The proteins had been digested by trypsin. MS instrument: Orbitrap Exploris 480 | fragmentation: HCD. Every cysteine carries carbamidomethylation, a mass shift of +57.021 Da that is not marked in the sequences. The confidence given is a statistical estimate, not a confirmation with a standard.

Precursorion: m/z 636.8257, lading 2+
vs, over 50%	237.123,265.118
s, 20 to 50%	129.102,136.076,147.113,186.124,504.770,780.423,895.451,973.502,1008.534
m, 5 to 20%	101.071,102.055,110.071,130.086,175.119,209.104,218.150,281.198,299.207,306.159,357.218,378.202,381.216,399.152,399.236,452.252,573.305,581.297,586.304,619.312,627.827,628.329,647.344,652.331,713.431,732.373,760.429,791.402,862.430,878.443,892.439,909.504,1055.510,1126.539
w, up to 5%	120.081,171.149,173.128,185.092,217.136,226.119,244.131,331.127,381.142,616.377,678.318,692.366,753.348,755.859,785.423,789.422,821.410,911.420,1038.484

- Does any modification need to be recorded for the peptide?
  No reportable modification.

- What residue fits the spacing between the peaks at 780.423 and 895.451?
  That is a gap of 115.028, so it matches aspartate (D) (residue mass 115.027).

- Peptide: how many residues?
  Number of residues: 11.

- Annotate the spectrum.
  y1 +K at 147.113, y2 +A at 218.150, y3 +Y at 381.216, y4 +A at 452.252, y5 +E at 581.297, y6 +A at 652.331, y7 +K at 780.423, y8 +D at 895.451, y9 +L at 1008.534, y9²⁺ at 504.770, y10²⁺ +Y at 586.304, b2 +TY at 265.118, b3 +L at 378.202, b6 +DKA at 692.366, b7 +E at 821.410, b8 +A at 892.439, b9 +Y at 1055.510, b10 +A at 1126.539, y1-H2O at 129.102, y1-NH3 at 130.086, b9-NH3 at 1038.484, a2 at 237.123, precursor-H2O²⁺ at 627.827, internal DK at 244.131, imm. E at 102.055, imm. Y at 136.076

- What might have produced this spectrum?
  {"TYLDKAEAYAK": "almost certain"}